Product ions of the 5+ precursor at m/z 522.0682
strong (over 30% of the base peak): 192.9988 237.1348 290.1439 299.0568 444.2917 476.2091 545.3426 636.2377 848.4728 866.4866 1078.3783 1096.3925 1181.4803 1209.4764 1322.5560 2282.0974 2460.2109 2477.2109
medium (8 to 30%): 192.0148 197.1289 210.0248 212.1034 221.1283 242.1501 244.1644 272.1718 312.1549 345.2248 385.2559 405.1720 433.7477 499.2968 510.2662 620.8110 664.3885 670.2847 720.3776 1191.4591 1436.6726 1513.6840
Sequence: KPVDEYKDC(cam)H(cam)LAQVPSHTVVAR 0.10; alternatively KPVDEYK(cam)DC(cam)HLAQVPSHTVVAR 0.05; alternatively K(cam)PVDEYKDC(cam)HLAQVPSHTVVAR 0.05
The fragments leave the site open.
Observed mass: 2605.305 Da
What each peak is for the first candidate:
y3+ 345.2248
y4+ 444.2917
y5+ 545.3426
y8+ 866.4866
y8++ 433.7477
y19+ 2282.0974
y6-H2O+ 664.3885
y8-H2O+ 848.4728
y21-H2O+ 2460.2109
internal-PVD 312.1549

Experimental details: The sample under study is from Homo sapiens. Experimental condition: material: cerebrospinal fluid. Enzyme: trypsin. MS/MS acquired on Q Exactive. These are deconvoluted peaks, so an ion of higher charge, the precursor included, can appear at its 1+ m/z.